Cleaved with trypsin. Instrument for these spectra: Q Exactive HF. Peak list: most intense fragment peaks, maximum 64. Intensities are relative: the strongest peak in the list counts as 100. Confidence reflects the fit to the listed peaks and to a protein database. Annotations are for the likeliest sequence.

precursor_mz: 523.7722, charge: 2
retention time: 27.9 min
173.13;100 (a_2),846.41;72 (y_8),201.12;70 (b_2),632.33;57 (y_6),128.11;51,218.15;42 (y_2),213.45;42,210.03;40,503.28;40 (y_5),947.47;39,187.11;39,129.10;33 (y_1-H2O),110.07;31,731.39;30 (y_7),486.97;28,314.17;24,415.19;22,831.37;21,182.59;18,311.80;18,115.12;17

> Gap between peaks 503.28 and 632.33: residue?
The spacing of 129.05 matches glutamate (E), whose residue mass is 129.04.

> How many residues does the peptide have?
The peptide has 10 residues.

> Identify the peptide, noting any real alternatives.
{"VTDVEGEVAK": "confident"}

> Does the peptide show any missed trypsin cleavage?
None present.

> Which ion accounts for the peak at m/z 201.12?
For m/z 201.12, the assignment is b_2: the first 2 residues (VT), charge 1+.

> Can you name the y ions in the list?
y2, y5, y6, y7 and y8.